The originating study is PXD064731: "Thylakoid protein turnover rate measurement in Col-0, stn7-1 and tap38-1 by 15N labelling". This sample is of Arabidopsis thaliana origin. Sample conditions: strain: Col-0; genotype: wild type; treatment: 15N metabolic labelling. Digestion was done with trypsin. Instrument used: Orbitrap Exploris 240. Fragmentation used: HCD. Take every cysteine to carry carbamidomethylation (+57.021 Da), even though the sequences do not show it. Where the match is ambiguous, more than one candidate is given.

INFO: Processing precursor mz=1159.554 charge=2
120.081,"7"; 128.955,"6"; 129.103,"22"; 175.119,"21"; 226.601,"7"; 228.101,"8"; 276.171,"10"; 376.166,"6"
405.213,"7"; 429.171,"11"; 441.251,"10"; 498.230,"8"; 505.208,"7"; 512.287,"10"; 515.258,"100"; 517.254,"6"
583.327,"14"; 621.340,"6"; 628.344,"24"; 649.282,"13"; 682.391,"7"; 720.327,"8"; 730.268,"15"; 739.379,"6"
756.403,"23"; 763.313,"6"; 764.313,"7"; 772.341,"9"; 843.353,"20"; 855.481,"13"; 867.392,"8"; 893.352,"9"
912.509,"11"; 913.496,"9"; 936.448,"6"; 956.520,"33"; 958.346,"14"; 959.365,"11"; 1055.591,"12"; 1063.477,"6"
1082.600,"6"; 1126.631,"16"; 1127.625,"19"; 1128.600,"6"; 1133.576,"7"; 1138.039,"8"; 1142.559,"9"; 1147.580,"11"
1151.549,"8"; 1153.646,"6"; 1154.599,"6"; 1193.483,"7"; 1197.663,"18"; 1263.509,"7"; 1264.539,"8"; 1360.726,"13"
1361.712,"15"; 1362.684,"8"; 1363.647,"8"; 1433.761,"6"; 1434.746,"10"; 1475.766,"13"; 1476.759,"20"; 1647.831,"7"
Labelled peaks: 175.119 [y1+ +R]; 515.258 [y5+]; 628.344 [y6+ +L]; 756.403 [y7+ +Q]; 855.481 [y8+ +V]; 956.520 [y9+ +T]; 1055.591 [y10+ +V]; 1126.631 [y11+ +A]; 1197.663 [y12+ +A]; 1360.726 [y13+ +Y]; 1475.766 [y14+ +D]; 276.171 [b2+ +FK]; 429.171 [b3+ +E[+23.9581]]; 730.268 [b6+ +EDG]; 843.353 [b7+ +I]; 1263.509 [b11+]; 498.230 [y5-NH3+]; 739.379 [y7-NH3+]; 936.448 [y18-H2O++]; 1063.477 [b20-H2O++]; 405.213 [internal-YAAV]; 120.081 [immonium F]; 1127.625 [y11+ M+1]; 1476.759 [y14+ M+1]
Top hit: FKEEDGIDYAAVTVQLPGGER plus an aluminium ion in place of three protons (+23.958 Da), site not determined (confidence 0.90)
Precursor neutral mass: 2317.093 Da